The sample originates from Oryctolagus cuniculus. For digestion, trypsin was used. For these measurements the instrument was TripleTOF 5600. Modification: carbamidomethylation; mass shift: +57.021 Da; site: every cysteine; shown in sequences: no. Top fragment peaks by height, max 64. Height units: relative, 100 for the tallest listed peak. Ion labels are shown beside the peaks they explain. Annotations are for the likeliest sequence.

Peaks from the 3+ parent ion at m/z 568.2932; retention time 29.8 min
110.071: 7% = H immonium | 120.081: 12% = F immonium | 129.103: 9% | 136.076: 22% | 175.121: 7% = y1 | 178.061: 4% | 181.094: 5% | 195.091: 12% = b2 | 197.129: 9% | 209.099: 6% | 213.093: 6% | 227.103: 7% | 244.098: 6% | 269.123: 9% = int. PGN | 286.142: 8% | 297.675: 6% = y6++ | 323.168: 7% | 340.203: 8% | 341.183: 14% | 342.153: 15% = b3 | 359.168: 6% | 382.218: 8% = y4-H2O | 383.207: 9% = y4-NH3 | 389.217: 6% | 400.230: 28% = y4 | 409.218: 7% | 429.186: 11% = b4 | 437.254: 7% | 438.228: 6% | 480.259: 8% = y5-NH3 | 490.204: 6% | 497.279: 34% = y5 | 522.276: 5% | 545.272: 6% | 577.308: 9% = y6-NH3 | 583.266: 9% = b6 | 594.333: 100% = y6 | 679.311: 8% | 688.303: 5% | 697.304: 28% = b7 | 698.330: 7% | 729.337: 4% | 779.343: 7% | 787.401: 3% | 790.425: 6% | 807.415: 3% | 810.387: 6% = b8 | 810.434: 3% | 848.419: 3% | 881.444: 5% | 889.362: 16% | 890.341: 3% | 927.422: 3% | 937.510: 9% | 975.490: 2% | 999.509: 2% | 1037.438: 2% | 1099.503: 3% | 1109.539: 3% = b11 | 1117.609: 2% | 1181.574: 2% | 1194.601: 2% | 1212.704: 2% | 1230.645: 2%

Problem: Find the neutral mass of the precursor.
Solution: 1701.858 Da, which is the difference m/z − 1.00728 multiplied by 3.

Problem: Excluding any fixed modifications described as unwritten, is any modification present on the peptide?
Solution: No, none to report.

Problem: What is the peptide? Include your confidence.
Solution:
1. GHFSPGNIALDPPPAGR, 0.99

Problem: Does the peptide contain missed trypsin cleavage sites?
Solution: None.

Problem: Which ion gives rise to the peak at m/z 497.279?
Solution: The peak at m/z 497.279 belongs to y5, i.e. the last 5 residues (PPAGR), charge 1+.